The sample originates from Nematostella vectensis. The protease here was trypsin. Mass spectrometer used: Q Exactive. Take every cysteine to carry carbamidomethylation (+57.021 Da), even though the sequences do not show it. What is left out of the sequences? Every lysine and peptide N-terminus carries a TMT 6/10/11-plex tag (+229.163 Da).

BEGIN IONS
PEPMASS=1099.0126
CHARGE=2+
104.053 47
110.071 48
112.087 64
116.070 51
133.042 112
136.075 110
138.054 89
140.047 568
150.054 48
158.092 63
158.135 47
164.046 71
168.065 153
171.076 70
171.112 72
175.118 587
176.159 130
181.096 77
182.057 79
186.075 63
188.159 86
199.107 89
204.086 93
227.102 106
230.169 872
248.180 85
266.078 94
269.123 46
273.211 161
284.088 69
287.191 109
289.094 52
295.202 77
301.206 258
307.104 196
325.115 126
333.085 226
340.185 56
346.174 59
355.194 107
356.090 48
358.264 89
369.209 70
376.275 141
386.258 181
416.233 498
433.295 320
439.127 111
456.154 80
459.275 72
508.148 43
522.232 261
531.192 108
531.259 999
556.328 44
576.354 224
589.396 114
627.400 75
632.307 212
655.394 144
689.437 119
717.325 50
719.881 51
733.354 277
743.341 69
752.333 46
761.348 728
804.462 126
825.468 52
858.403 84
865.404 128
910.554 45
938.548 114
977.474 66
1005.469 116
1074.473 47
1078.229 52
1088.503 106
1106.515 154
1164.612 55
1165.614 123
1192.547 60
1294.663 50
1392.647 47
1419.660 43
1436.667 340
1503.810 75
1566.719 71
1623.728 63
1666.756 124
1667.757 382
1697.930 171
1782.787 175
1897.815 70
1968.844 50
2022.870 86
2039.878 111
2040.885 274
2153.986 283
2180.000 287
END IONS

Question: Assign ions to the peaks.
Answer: 175.118 is y1, 522.232 is y4, 865.404 is y7, 1192.547 is y10, 1436.667 is y12, 1666.756 is y14, 301.206 is b1, 416.233 is b2, 531.259 is b3, 632.307 is b4, 761.348 is b5, 858.403 is b6, 1005.469 is b7, 1106.515 is b8, 158.092 is y1-NH3, 1074.473 is y9-NH3, 743.341 is b5-H2O, 1088.503 is b8-H2O, 273.211 is a1, 733.354 is a5, 977.474 is a7, 340.185 is PEL internal, 346.174 is PFT internal, 104.053 is M immonium, 112.087 is R-NH3 immonium, 230.169 is intact tag

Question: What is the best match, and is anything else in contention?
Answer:
#1 ADDTEPFTPELTESMER [99%]

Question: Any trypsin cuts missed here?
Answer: It has none.

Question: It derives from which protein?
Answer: Guanine nucleotide-binding protein G(O) subunit alpha (NEMVEDRAFT_v1g237532, A7SUS4), residues 114 to 130.

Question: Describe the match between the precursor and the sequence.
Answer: The calculated m/z is 1099.0120, so the error is +0.5 ppm.